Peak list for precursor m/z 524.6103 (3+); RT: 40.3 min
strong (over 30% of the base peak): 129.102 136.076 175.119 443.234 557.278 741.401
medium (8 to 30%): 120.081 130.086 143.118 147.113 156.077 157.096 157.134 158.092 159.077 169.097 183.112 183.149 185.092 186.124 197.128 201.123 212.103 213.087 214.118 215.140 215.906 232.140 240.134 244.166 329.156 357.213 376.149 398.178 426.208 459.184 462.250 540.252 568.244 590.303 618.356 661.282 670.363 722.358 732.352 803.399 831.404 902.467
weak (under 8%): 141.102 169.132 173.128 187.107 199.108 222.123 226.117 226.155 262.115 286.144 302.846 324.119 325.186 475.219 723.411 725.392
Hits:
- VKEPDYVAINPNGR - 98%
Elemental formula: C69H110N20O22; Precursor mass error: -0.8 ppm; Matched intensity: 41%; Bonds covered: 8 of 13; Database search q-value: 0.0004; Stretches of unproven order: V1-E3, P4-Y6, P11-N12
Peak identities:
y4 443.234
Y immonium 136.076
y5 557.278
y1 175.119
y7 741.401
y6 670.363
y4-NH3 426.208
b6 732.352
y5-NH3 540.252
internal PDY 376.149
b3 357.213
y3-NH3 329.156
b8 902.467
y2 232.140
y1-NH3 158.092
internal INP 325.186
internal PDYV 475.219
y4(2+) 222.123

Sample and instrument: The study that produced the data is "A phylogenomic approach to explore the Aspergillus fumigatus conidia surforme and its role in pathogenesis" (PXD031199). Sample details: material: conidial surface peptides (trypsin shaving); medium: potato dextrose agar. For digestion, trypsin was used. MS used: Q Exactive HF.